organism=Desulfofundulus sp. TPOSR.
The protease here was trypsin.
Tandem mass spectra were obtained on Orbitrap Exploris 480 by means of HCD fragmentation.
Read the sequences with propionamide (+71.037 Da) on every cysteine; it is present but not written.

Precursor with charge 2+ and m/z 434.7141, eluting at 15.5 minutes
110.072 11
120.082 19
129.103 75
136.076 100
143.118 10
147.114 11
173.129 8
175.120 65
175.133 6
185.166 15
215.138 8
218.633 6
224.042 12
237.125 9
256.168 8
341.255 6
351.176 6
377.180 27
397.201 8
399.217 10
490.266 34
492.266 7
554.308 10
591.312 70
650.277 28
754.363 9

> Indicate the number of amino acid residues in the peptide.
Length: 8 residues.

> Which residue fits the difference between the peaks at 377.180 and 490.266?
The separation is 113.086, consistent with leucine or isoleucine (L/I) at residue mass 113.084.

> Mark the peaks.
136.076	Y immonium
175.120	y1+
215.138	int. TL
237.125	y4-NH3++
377.180	y3+
397.201	y7-H2O++
490.266	y4+
591.312	y5+
754.363	y6+

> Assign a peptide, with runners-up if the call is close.
GGYTLSDR (99%)